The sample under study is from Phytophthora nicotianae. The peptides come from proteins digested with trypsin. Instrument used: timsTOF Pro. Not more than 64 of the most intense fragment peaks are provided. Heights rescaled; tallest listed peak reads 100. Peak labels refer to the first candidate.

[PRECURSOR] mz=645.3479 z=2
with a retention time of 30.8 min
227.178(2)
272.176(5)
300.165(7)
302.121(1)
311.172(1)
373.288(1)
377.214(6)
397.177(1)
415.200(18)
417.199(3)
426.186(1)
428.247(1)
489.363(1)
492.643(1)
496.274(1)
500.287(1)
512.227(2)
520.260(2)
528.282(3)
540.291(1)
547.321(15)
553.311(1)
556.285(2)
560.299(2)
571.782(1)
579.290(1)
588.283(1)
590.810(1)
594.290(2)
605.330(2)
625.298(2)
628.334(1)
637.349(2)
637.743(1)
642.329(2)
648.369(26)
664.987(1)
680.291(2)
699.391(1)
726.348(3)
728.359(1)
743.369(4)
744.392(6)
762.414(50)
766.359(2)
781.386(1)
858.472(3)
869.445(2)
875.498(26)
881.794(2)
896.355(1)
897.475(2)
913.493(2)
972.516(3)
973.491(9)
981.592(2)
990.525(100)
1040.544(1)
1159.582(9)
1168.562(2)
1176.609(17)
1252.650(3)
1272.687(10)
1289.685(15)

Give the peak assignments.
377.214 is y3 +TTR; 547.321 is y5 +GI; 648.369 is y6 +T; 762.414 is y7 +N; 875.498 is y8 +L; 990.525 is y9 +D; 1176.609 is y10 +W; 300.165 is b2 +LW; 415.200 is b3 +D; 528.282 is b4 +L; 642.329 is b5 +N; 743.369 is b6 +T; 913.493 is b8 +GI; 744.392 is y7-18; 858.472 is y8-17; 972.516 is y9-18; 973.491 is y9-17; 1159.582 is y10-17; 625.298 is b5-17; 726.348 is b6-17; 272.176 is a2; 500.287 is a4; 1289.685 is precursor

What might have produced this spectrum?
{"LWDLNTGITTR": "firm, 99%"}

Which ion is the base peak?
The ion y9 gives the peak at m/z 990.525; it corresponds to the last 9 residues (DLNTGITTR), charge 1+.

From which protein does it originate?
Guanine nucleotide-binding protein subunit beta-like protein (L914_09883, W2NAI7), residues 108 to 118 (shared; other genes: 2).